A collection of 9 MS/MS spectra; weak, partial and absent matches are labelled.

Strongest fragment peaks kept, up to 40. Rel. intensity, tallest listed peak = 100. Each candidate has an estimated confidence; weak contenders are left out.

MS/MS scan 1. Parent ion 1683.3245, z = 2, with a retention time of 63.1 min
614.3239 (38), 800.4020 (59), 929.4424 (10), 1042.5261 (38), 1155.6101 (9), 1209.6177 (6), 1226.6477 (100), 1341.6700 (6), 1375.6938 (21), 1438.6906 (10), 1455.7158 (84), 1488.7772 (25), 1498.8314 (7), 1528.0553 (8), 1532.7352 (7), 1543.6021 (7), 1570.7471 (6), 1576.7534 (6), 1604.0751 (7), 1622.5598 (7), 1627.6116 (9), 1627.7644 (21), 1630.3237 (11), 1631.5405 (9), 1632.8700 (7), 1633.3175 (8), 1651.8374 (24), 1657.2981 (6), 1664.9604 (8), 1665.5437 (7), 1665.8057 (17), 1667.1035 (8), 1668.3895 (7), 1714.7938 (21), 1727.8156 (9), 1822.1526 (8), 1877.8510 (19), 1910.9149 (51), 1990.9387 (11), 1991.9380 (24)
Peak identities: 614.32 -> y(5); 800.40 -> y(6) +W; 929.44 -> y(7) +E; 1042.53 -> y(8) +L; 1155.61 -> y(9) +I; 1226.65 -> y(10) +A; 1341.67 -> y(11) +D; 1455.72 -> y(12) +N; 1570.75 -> y(13) +D; 1627.76 -> y(14) +G; 1714.79 -> y(15) +S; 1877.85 -> y(16) +Y; 1990.94 -> y(17) +L; 1532.74 -> y(27)^2; 1375.69 -> b(13); 1488.78 -> b(14) +L; 1651.84 -> b(15) +Y; 1910.91 -> b(18) +SGD; 1209.62 -> y(10)-NH3; 1438.69 -> y(12)-NH3; 1991.94 -> y(17) M+1
Candidate peptides:
  ITSNSGFLGLTFHLYSGDNDAILEWPVENR (high, 90%)

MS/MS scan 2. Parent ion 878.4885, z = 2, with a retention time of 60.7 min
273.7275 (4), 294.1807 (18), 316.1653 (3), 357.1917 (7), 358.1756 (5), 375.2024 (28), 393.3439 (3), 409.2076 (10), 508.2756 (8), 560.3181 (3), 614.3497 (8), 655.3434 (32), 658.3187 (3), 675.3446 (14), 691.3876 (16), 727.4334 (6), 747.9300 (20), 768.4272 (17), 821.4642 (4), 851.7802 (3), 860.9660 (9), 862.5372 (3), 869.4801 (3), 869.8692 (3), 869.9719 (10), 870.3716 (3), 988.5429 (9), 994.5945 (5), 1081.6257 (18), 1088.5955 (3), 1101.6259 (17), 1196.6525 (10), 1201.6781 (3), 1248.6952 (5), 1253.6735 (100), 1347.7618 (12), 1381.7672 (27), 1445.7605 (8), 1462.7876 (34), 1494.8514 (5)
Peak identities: 294.18 -> y(2) +FK; 409.21 -> y(3) +D; 508.28 -> y(4) +V; 655.34 -> y(5) +F; 768.43 -> y(6) +I; 994.59 -> y(8) +LI; 1081.63 -> y(9) +S; 1196.65 -> y(10) +D; 1253.67 -> y(11) +G; 1381.77 -> y(12) +K; 691.39 -> y(12)^2; 1494.85 -> y(13) +L; 747.93 -> y(13)^2; 821.46 -> y(14)^2 +F; 375.20 -> b(3) +NFL; 560.32 -> b(5) +KG; 675.34 -> b(6) +D; 988.54 -> b(9) +SLI; 1101.63 -> b(10) +I; 1248.70 -> b(11) +F; 1347.76 -> b(12) +V; 1462.79 -> b(13) +D; 357.19 -> b(3)-H2O; 358.18 -> b(3)-NH3; 658.32 -> b(6)-NH3; 1445.76 -> b(13)-NH3; 869.48 -> p-H2O^2; 869.97 -> p-NH3^2
Candidate peptides:
  NFLKGDSLIIFVDFK (very high, 99%)

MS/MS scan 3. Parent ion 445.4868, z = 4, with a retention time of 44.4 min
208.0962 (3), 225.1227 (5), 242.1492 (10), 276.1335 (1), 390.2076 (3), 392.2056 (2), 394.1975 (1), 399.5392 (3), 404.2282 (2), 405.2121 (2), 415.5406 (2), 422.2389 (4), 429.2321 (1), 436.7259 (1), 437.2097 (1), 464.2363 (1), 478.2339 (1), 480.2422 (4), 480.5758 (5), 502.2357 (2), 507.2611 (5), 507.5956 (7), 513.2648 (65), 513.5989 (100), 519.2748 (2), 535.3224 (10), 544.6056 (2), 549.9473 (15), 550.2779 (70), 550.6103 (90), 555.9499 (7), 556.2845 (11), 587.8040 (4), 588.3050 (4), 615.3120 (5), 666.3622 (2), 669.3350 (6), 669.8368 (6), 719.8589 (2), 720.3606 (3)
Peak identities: 422.24 -> y(3) +QFK; 535.32 -> y(4) +L; 666.36 -> y(5) +M; 519.27 -> y(8)^2 +KNE; 587.80 -> y(9)^2 +H; 392.21 -> y(9)^3; 669.34 -> y(10)^2 +Y; 719.86 -> y(11)^2 +T; 480.24 -> y(11)^3; 513.26 -> y(12)^3 +V; 555.95 -> y(13)^3 +Q; 242.15 -> b(2) +LQ; 415.54 -> b(10)^3; 404.23 -> y(3)-H2O; 405.21 -> y(3)-NH3; 225.12 -> b(2)-NH3; 588.31 -> b(5)-NH3; 480.58 -> y(11)^3 M+1; 513.60 -> y(12)^3 M+1; 556.28 -> y(13)^3 M+1; 669.84 -> y(10)^2 M+1; 720.36 -> y(11)^2 M+1
Candidate peptides:
  LQVTYHKNEMLQFK (very high, 99%)

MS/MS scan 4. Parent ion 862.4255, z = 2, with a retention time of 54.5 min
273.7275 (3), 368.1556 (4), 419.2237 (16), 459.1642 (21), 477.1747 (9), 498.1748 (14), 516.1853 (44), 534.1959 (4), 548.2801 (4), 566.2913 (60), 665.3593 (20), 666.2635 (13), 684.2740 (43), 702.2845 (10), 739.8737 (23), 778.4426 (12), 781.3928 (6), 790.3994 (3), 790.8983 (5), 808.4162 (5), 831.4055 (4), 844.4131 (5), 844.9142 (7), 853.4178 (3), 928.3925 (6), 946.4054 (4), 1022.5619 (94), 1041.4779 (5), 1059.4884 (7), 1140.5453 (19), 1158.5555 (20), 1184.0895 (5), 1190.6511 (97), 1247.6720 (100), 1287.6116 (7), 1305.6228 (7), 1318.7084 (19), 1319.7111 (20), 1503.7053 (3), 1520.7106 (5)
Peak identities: 419.22 -> y(4); 566.29 -> y(5) +F; 665.36 -> y(6) +V; 778.44 -> y(7) +L; 1022.56 -> y(9) +PF; 1190.65 -> y(11) +PA; 1247.67 -> y(12) +G; 1318.71 -> y(13) +A; 739.87 -> y(14)^2 +C[Carbamidomethyl]; 790.40 -> y(15)^2 +T; 477.17 -> b(5); 534.20 -> b(6) +G; 702.28 -> b(8) +PA; 946.41 -> b(10) +PF; 1059.49 -> b(11) +L; 1158.56 -> b(12) +V; 1305.62 -> b(13) +F; 1520.71 -> b(15) +SQ; 548.28 -> y(5)-H2O; 781.39 -> y(15)-H2O^2; 459.16 -> b(5)-H2O; 516.19 -> b(6)-H2O; 684.27 -> b(8)-H2O; 928.39 -> b(10)-H2O; 1041.48 -> b(11)-H2O; 1140.55 -> b(12)-H2O; 1287.61 -> b(13)-H2O; 853.42 -> p-H2O^2; 790.90 -> y(15)^2 M+1; 1319.71 -> y(13) M+1
Candidate peptides:
  SGTC[Carbamidomethyl]AGPAPFLVFSQGK (very high, 99%)

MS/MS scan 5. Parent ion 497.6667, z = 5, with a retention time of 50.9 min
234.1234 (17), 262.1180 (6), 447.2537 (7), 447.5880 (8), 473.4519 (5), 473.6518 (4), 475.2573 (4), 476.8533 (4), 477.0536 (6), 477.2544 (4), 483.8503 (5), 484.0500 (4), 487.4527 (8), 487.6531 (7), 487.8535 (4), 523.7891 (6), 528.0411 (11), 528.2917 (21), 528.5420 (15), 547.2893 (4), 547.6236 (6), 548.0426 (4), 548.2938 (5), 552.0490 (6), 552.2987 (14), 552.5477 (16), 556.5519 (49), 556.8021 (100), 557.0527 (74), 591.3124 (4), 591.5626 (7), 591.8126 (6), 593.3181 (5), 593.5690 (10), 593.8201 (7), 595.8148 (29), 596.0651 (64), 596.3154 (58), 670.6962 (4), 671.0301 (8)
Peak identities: 447.25 -> y(11)^3; 547.29 -> y(14)^3 +NGE; 670.70 -> y(17)^3 +EKI; 262.12 -> b(2) +NF; 234.12 -> a(2); 447.59 -> y(11)^3 M+1; 547.62 -> y(14)^3 M+1; 671.03 -> y(17)^3 M+1
Candidate peptides:
  NFNVEKINGEWHTIILASDKR (low, 60%)

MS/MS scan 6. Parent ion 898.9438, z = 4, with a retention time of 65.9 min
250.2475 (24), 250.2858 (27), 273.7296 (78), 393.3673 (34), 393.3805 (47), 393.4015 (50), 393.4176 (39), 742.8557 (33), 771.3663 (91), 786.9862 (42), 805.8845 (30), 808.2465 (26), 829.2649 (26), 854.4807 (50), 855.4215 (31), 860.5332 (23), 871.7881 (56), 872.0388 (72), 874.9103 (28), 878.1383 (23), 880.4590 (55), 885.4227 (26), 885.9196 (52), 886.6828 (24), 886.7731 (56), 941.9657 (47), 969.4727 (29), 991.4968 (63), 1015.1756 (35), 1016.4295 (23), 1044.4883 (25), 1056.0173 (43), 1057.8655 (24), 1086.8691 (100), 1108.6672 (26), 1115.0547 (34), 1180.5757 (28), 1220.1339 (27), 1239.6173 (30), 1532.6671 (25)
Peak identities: -
Candidate peptides: not identified

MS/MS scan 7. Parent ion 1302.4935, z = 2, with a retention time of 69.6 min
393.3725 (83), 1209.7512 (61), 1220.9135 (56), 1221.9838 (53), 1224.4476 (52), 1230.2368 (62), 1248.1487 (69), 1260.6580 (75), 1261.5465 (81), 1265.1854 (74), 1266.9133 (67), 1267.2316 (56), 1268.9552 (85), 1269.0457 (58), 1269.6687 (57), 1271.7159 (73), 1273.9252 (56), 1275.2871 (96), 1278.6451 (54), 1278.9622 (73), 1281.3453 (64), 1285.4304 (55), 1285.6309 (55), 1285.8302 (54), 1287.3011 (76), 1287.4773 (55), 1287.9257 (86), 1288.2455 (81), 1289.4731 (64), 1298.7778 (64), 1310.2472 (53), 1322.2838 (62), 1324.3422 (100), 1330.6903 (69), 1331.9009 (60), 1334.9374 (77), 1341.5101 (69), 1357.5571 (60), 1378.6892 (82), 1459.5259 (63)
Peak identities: -
Candidate peptides: no confident match

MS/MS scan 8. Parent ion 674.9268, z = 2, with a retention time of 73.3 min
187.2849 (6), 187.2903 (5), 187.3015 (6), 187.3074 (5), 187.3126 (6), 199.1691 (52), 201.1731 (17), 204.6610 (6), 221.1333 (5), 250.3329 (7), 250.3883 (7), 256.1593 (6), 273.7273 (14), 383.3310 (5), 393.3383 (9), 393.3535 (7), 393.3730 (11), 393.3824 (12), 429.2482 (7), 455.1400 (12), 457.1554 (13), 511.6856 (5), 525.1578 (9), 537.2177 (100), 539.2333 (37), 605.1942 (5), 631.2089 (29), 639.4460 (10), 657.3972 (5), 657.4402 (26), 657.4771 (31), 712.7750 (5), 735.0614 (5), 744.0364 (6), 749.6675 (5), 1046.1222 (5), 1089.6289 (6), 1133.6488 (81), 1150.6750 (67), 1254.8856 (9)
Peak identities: -
Candidate peptides: no reliable match

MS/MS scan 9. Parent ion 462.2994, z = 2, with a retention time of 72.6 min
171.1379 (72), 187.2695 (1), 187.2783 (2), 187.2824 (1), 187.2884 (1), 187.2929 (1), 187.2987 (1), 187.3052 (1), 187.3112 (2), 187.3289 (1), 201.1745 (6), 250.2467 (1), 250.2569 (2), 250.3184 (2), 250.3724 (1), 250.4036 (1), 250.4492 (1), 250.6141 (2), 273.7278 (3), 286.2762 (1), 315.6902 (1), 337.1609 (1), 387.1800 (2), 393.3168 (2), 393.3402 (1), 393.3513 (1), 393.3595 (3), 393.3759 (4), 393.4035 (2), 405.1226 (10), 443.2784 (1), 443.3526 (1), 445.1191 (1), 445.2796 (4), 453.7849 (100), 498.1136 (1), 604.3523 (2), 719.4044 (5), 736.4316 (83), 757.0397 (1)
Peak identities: -
Candidate peptides: not identified

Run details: Sample from Mus musculus. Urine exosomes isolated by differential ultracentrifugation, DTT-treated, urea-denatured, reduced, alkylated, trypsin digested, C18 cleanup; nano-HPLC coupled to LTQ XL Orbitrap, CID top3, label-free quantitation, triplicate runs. Enzymatic digestion was performed using trypsin. The method of fragmentation was CID.